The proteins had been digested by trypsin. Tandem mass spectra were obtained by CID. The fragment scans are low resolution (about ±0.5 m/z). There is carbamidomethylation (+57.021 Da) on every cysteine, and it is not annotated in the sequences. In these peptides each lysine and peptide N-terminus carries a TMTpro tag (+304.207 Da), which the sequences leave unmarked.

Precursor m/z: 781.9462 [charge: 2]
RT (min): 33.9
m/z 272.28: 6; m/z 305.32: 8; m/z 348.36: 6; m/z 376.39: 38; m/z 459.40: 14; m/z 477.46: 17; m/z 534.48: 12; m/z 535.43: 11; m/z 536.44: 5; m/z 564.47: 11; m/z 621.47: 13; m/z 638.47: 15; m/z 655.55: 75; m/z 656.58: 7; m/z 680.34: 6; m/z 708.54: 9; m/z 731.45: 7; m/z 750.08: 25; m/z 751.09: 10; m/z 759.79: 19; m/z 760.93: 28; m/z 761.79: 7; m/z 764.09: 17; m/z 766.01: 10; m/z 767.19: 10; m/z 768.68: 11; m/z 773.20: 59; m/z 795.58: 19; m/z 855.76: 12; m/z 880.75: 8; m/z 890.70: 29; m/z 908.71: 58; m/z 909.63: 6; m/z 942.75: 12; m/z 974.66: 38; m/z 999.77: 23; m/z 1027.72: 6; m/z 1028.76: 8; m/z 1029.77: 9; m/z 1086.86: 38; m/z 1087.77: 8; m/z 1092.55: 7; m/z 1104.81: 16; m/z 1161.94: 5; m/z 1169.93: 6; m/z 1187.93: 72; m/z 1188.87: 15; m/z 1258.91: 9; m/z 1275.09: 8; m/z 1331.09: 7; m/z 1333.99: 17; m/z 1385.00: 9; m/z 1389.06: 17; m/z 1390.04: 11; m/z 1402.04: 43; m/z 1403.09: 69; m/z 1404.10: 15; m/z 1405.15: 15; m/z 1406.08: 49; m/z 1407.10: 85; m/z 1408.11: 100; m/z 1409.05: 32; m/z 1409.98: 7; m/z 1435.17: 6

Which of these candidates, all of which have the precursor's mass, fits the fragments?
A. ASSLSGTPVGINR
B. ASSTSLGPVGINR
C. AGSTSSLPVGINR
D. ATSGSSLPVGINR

Result: D, ATSGSSLPVGINR. b and y ion matches: 10 for A, 9 for B, 15 for C and 19 for D.

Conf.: 99%
Explained peaks: 272.28 = y2-NH3, 348.36 = a1, 376.39 = b1, 459.40 = y4, 477.46 = b2, 564.47 = b3, 621.47 = b4, 638.47 = y6-NH3, 655.55 = y6, 656.58 = y6 isotope, 708.54 = b5, 768.68 = y7, 773.20 = p-H2O^2+, 795.58 = b6, 855.76 = y8, 890.70 = b7-H2O, 908.71 = b7, 909.63 = b7 isotope, 942.75 = y9, 999.77 = y10, 1086.86 = y11, 1087.77 = y11 isotope, 1104.81 = b9, 1161.94 = b10, 1169.93 = y12-H2O, 1187.93 = y12, 1188.87 = y12 isotope, 1389.06 = b12, 1390.04 = b12 isotope